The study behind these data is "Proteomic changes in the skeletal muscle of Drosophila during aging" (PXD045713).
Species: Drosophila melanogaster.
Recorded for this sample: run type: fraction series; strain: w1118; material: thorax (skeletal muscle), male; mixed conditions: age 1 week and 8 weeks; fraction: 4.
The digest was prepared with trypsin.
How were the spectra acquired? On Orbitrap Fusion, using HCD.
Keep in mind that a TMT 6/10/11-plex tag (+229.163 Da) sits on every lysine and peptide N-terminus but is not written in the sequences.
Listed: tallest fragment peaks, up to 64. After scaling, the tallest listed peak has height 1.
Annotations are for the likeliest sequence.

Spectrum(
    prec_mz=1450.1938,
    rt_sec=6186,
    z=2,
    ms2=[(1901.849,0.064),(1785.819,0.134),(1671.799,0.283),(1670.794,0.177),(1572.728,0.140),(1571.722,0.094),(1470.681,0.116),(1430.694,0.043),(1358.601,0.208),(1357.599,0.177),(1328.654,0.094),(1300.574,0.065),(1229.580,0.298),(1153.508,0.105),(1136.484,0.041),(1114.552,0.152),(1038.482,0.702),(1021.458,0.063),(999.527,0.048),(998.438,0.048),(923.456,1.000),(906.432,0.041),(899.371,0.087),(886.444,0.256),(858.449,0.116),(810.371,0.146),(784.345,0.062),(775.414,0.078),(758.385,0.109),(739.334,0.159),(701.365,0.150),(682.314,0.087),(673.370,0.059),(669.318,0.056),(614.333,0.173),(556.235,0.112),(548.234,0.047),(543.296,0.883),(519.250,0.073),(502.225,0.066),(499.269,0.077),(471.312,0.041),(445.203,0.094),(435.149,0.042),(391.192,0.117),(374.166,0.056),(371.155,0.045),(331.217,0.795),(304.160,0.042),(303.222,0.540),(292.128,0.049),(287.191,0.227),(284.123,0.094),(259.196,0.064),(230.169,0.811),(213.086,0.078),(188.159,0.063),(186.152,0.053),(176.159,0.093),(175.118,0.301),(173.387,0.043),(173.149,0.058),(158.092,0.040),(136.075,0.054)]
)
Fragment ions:
175.118 y1 +R
304.160 y2 +E
391.192 y3 +S
519.250 y4 +Q
682.314 y5 +Y
739.334 y6 +G
810.371 y7 +A
923.456 y8 +L
1038.482 y9 +D
1153.508 y10 +D
1300.574 y11 +F
1357.599 y12 +G
1470.681 y13 +L
1571.722 y14 +T
1670.794 y15 +V
1785.819 y16 +D
331.217 b1 +T
543.296 b3 +PD
614.333 b4 +A
701.365 b5 +S
758.385 b6 +G
886.444 b7 +Q
999.527 b8 +I
1114.552 b9 +D
1229.580 b10 +D
1328.654 b11 +V
158.092 y1-NH3
374.166 y3-NH3
502.225 y4-NH3
906.432 y8-NH3
1021.458 y9-NH3
1136.484 y10-NH3
303.222 a1
673.370 a5
858.449 a7
213.086 PD internal
284.123 PDA internal
292.128 YQ internal
371.155 PDAS internal
435.149 GFDD internal
556.235 PDASGQ internal
136.075 Imm-Y
230.169 intact tag
1358.601 y12 M+1
1572.728 y14 M+1
1671.799 y15 M+1
Candidate: TPDASGQIDDVTLGFDDLAGYQSER, very strong
Modifications: only the fixed ones
Molecular formula: C121[13C]4H192N31[15N]O47
Mass error: +0.3 ppm
Intensity explained: 88%
Bond coverage: 23 of 24
Order taken from the database: P2-D3